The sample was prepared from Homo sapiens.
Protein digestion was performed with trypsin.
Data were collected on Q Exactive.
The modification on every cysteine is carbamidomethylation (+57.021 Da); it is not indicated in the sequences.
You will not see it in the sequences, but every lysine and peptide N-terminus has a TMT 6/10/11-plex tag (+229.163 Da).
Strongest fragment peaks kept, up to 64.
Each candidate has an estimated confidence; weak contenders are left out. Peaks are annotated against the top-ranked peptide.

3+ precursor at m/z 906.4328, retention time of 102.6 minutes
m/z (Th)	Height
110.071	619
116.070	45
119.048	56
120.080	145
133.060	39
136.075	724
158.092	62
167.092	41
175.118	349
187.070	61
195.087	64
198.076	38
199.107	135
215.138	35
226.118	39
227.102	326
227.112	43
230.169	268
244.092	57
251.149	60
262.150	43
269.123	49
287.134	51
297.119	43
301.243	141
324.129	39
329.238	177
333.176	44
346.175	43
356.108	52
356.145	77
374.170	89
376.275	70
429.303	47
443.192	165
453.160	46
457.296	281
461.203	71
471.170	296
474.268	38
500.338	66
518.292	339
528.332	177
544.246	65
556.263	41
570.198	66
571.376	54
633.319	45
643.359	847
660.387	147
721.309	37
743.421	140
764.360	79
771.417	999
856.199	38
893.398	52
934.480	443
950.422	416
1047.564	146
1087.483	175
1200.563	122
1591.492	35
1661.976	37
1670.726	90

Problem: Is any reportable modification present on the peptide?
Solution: Modifications to report: none.

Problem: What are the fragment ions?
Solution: {"771.417": "b5", "643.359": "b4", "136.075": "immonium Y", "110.071": "immonium H", "934.480": "b6", "950.422": "y8", "175.118": "y1", "518.292": "y4", "227.102": "int. PE", "471.170": "int. PEED", "457.296": "b2", "230.169": "cleaved tag", "329.238": "b1", "528.332": "b3", "1087.483": "y9", "1047.564": "b7", "301.243": "a1", "743.421": "a5", "199.107": "int. PE-CO", "1200.563": "y10", "1670.726": "y14", "374.170": "y6-NH3²⁺", "764.360": "y6", "356.145": "int. PEE", "461.203": "int. MDTI", "500.338": "a3", "544.246": "y9²⁺", "195.087": "int. HG", "158.092": "y1-NH3", "187.070": "int. AD", "251.149": "int. IH", "244.092": "int. DQ", "893.398": "y7", "287.134": "y2-NH3", "429.303": "a2", "633.319": "y5", "167.092": "int. HG-CO", "324.129": "int. HGE", "721.309": "int. PEEDIH", "215.138": "int. TI"}

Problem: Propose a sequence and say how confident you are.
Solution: VQADQYIPEEDIHGEMDTIER
How sure: 99%

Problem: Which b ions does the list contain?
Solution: b1, b2, b3, b4, b5, b6 and b7.